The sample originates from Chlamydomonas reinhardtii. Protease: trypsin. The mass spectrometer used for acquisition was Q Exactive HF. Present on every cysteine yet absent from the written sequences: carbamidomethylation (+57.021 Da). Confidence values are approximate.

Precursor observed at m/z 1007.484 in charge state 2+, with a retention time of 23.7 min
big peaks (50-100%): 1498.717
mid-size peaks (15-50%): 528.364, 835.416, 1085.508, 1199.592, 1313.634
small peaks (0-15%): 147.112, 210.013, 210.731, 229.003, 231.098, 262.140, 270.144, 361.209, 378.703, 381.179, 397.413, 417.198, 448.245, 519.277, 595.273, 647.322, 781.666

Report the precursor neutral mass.
2012.953 Da, i.e. (m/z − 1.00728) × 2.

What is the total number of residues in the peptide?
A total of 19 residues.

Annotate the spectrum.
147.11 -> y1 | 231.10 -> int. TE | 262.14 -> y2 | 270.14 -> b3-H2O | 361.21 -> y3 | 417.20 -> b4 | 448.25 -> y4 | 519.28 -> y5 | 835.42 -> y8 | 1085.51 -> y10 | 1498.72 -> y14

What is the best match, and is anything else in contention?
VSTEVDANLSYSTQASVDK
Match confidence: 99%

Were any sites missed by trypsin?
None.

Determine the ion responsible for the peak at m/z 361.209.
Ion: y3. m/z: 361.209. Corresponds to the last 3 residues (VDK), charge 1+.